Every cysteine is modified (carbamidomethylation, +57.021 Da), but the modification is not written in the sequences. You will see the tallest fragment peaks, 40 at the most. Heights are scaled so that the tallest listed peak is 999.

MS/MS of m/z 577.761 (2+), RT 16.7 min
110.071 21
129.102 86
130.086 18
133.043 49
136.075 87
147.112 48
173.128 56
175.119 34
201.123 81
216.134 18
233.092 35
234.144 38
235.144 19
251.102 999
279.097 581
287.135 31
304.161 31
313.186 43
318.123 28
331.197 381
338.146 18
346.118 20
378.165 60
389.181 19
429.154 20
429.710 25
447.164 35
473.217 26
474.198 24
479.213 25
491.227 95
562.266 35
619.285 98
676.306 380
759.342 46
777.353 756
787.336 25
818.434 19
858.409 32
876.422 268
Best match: DYVTGGACPSK
How sure: 0.99
Formula: C48H75N13O18S
Theoretical neutral mass: 1153.5074 Da
Matched intensity: 94%
Bonds covered: 9 of 10
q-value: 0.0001
Protein match: Retinol dehydrogenase 13 (RDH13, Q8NBN7)
Location: 23-33
Precursor neutral mass: 1153.507 Da
Order not fixed by the main ion series: D1-Y2
Matched peaks: 129.102: y(1)-H2O | 130.086: y(1)-NH3 | 133.043: immonium C(cam) | 136.075: immonium Y | 147.112: y(1) | 173.128: VT-CO internal | 201.123: VT internal | 216.134: y(2)-H2O | 234.144: y(2) | 251.102: a(2) | 279.097: b(2) | 287.135: TGGA internal | 313.186: y(3)-H2O | 331.197: y(3) | 346.118: GGAC internal | 378.165: b(3) | 389.181: y(8) 2+ | 429.710: y(9)-H2O 2+ | 473.217: y(4)-H2O | 474.198: y(4)-NH3 | 479.213: b(4) | 491.227: y(4) | 562.266: y(5) | 619.285: y(6) | 676.306: y(7) | 759.342: y(8)-H2O | 777.353: y(8) | 858.409: y(9)-H2O | 876.422: y(9)

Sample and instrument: This one is from Homo sapiens. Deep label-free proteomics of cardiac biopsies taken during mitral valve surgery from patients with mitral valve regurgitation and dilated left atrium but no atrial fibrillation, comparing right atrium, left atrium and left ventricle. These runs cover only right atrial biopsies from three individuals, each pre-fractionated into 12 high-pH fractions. Sample details: material: right atrium biopsy; clinical group: mitral valve regurgitation; fraction: 2. Proteolytic enzyme: trypsin. These are HCD spectra acquired on Q Exactive.